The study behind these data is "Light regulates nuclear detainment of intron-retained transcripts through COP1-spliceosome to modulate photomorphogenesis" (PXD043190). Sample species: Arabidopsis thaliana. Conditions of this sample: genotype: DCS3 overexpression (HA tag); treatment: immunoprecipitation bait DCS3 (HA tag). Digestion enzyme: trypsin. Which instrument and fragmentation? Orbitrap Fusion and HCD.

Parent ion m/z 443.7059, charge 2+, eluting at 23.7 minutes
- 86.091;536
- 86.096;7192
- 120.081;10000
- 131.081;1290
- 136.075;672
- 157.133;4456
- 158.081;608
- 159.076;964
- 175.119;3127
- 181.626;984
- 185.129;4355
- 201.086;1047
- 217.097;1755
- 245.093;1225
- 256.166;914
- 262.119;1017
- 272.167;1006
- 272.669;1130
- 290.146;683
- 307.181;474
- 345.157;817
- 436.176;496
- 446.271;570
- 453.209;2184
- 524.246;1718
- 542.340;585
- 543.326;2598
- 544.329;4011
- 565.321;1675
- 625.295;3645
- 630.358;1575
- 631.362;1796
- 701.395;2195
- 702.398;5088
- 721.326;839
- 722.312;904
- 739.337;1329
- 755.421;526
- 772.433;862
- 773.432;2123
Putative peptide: FNTAYDR
Confidence in the match: 99%
Mods: none
Cleavages seen: 6 of 6
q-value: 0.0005
From protein: COP9 signalosome complex subunit 6a (CSN6A, Q8W206)
Location: 300-306
Precursor neutral mass: 885.397 Da
Order not shown by the fragments: none
Fragment matches: 120.081 is Imm-F, 625.295 is y5, 175.119 is y1, 453.209 is y3, 524.246 is y4, 739.337 is y6, 245.093 is b2-NH3, 262.119 is b2, 722.312 is y6-NH3, 721.326 is y6-H2O, 345.157 is b3-H2O, 290.146 is y2, 136.075 is Imm-Y